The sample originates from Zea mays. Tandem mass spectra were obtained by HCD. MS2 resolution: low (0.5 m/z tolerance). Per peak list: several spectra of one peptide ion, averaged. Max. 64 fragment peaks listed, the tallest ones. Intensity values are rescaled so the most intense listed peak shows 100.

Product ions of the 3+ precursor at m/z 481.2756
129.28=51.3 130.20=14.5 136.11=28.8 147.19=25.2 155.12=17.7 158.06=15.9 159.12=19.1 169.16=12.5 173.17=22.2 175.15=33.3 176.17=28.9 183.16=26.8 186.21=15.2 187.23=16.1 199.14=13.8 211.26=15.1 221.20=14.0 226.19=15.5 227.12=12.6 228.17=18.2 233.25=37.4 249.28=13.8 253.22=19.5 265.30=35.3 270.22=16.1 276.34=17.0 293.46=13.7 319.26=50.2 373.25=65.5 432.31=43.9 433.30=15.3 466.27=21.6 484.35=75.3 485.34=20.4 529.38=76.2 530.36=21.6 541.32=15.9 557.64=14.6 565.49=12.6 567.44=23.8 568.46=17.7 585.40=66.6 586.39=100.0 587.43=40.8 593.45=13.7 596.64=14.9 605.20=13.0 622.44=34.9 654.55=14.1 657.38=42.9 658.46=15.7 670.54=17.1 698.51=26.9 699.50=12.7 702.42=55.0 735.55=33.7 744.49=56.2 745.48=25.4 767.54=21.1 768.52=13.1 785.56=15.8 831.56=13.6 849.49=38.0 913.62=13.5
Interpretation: IRVN[+0.9840]TISAGPLGSR (0.99)
Modifications: deamidation on N4; Theoretical neutral mass: 1440.8049 Da; Bond coverage: 10 of 13; Order not fixed by the main ion series: I1-R2, V3-N4, G12-S13
What each peak is: y1 at 175.15, b2-NH3 at 253.22, y5 2+ at 265.30, b2 at 270.22, b5 2+ at 293.46, y3 at 319.26, y4 at 432.31, y4 isotope at 433.30, b4 at 484.35, b4 isotope at 485.34, y5 at 529.38, y5 isotope at 530.36, b5 at 585.40, y6 at 586.39, y6 isotope at 587.43, y7 at 657.38, y7 isotope at 658.46, b6 at 698.51, b6 isotope at 699.50, y8 at 744.49, y8 isotope at 745.48, b7-H2O at 767.54, b7-H2O isotope at 768.52, b7 at 785.56, b9 at 913.62